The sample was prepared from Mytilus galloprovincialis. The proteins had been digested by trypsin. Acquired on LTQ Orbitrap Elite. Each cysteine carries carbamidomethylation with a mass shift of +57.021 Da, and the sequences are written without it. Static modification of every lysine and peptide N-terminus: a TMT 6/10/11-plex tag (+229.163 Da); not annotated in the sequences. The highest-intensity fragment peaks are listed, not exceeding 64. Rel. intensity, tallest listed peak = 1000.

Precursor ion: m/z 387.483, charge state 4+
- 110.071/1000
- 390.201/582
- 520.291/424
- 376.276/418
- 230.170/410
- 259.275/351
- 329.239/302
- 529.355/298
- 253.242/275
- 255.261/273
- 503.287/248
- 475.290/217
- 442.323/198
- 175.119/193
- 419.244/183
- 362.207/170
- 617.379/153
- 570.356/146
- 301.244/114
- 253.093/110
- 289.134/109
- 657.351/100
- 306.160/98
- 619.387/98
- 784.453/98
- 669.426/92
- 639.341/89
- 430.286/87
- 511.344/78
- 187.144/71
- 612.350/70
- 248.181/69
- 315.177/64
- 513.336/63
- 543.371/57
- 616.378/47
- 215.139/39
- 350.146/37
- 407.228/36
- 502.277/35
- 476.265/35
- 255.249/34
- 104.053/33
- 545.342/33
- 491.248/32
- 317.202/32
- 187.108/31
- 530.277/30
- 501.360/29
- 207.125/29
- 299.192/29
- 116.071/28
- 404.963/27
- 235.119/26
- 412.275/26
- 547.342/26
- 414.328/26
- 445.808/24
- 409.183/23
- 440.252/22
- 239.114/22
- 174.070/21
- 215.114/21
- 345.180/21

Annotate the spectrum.
376.28  y1 +K
513.34  y2 +H
570.36  y3 +G
669.43  y4 +V
784.45  y5 +D
329.24  b1 +V
442.32  b2 +I
529.36  b3 +S
511.34  b3-18
301.24  a1
414.33  a2
501.36  a3
350.15  int(PHD)
409.18  int(HDVG)
110.07  imm(H)
230.17  tag ion

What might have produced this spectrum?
{"VISPHDVGHK": 0.99}